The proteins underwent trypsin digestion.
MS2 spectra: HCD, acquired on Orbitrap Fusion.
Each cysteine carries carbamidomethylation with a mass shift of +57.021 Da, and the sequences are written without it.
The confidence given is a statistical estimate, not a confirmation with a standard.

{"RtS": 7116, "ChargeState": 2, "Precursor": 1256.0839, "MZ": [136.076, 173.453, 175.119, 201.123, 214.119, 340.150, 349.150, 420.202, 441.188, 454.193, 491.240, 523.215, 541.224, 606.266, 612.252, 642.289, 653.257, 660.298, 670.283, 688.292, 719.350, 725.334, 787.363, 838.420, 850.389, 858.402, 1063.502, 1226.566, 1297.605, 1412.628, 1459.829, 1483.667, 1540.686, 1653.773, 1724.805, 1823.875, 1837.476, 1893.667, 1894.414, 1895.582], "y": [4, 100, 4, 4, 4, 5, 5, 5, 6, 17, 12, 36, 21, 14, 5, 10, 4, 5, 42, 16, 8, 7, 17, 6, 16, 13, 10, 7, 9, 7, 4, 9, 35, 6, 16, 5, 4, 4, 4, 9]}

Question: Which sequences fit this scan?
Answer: [Gln->pyro-Glu]-QEVNSFVALGADAYNVMLDAMNR - almost certain

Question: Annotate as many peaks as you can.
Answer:
Imm-Y	136.076
y1	175.119
int(VN)	214.119
b3	340.150
int(NSF)	349.150
y3	420.202
b4	454.193
y4	491.240
b5-H2O	523.215
b5	541.224
y5	606.266
a6	660.298
b6-H2O	670.283
b6	688.292
y6	719.350
b7	787.363
y7	850.389
b8	858.402
y9	1063.502
y10	1226.566
y11	1297.605
y12	1412.628
y13	1483.667
y14	1540.686
y15	1653.773
y16	1724.805
y17	1823.875